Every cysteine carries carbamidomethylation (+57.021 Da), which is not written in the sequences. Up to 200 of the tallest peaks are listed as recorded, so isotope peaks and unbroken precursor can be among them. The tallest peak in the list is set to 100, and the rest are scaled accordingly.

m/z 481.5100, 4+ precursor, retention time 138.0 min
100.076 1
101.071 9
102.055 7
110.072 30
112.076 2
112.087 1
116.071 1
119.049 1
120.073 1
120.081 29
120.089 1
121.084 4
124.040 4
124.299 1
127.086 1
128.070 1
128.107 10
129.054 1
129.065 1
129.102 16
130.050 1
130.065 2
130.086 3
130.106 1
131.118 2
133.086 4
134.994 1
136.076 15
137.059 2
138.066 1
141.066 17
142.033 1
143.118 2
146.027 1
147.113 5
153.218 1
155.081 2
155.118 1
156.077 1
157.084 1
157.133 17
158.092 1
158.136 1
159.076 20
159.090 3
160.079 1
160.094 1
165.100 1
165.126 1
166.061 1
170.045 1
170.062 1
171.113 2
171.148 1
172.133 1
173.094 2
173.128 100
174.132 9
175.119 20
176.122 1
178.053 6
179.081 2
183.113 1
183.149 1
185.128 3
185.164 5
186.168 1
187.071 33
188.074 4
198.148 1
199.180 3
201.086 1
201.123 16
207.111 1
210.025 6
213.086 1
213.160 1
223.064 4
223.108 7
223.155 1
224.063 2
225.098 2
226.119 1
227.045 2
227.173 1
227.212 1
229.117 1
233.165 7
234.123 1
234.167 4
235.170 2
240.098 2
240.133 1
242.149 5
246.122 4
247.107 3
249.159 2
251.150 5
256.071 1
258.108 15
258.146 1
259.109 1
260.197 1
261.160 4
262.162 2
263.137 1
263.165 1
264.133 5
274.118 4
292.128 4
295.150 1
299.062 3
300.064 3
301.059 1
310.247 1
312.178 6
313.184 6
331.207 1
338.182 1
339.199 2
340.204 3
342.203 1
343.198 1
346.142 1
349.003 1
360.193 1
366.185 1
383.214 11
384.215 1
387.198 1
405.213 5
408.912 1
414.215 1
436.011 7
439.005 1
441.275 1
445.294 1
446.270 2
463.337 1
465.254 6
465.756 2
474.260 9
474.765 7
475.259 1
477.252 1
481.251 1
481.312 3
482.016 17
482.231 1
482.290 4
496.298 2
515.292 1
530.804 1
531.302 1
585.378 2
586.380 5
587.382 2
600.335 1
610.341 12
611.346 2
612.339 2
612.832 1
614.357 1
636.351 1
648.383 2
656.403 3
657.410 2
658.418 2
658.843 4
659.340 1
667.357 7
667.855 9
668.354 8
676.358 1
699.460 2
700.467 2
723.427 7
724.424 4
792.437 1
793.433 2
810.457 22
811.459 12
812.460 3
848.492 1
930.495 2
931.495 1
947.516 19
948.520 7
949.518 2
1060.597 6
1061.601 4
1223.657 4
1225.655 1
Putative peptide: SIGEAIQYLHSINIAHR picked at isotope +1
ID confidence: 75%
Competing matches: SIGEAIQ(deam)YLHSINIAHR 10%
The 1 Da shift has two readings: isotope or deamidation.
Source protein: MAP kinase-activated protein kinase 2 (MAPKAPK2, P49137)
Protein's organism: Homo sapiens
Observed mass: 1922.011 Da (M+1 peak)
Peak annotations (best match):
175.119 → y1
312.178 → y2
383.214 → y3
496.298 → y4
610.341 → y5
723.427 → y6
810.457 → y7
947.516 → y8
474.260 → y8 2+
1060.597 → y9
530.804 → y9 2+
1223.657 → y10
612.339 → y10 2+
676.358 → y11 2+
201.123 → b2
258.146 → b3
158.092 → y1-NH3
295.150 → y2-NH3
366.185 → y3-NH3
793.433 → y7-NH3
930.495 → y8-NH3
465.254 → y8-H2O 2+
667.357 → y11-H2O 2+
667.855 → y11-NH3 2+
183.113 → b2-H2O
240.133 → b3-H2O
173.128 → a2
143.118 → IG-CO internal
157.133 → AI-CO internal
159.076 → GE-CO internal
171.113 → IG internal
185.128 → AI internal
187.071 → GE internal
201.086 → EA internal
223.155 → LH-CO internal
225.098 → HS internal
240.098 → GEA-H2O internal
242.149 → IQ internal
251.150 → LH internal
258.108 → GEA internal
264.133 → QY-CO internal
292.128 → QY internal
313.184 → AIQ internal
338.182 → LHS internal
405.213 → IQY internal
414.215 → YLH internal
101.071 → imm Q
102.055 → imm E
110.072 → imm H
112.087 → imm R-NH3
136.076 → imm Y
158.136 → AI-CO internal M+1
160.079 → GE-CO internal M+1
174.132 → a2 M+1
176.122 → y1 M+1
188.074 → GE internal M+1
259.109 → GEA internal M+1
384.215 → y3 M+1
465.756 → y8-H2O 2+ M+1
474.765 → y8 2+ M+1
531.302 → y9 2+ M+1
611.346 → y5 M+1
668.354 → y11-NH3 2+ M+1
724.424 → y6 M+1
811.459 → y7 M+1
812.460 → y7 M+2
931.495 → y8-NH3 M+1
948.520 → y8 M+1
949.518 → y8 M+2
1061.601 → y9 M+1

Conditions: Species of origin: Homo sapiens. Conditions of this sample: material: peripheral blood mononuclear cells; treatment: inflammatory stimulation plus dexamethasone; extract: cytoplasmic proteins. Enzyme used for proteolysis: trypsin. Frag. method: HCD.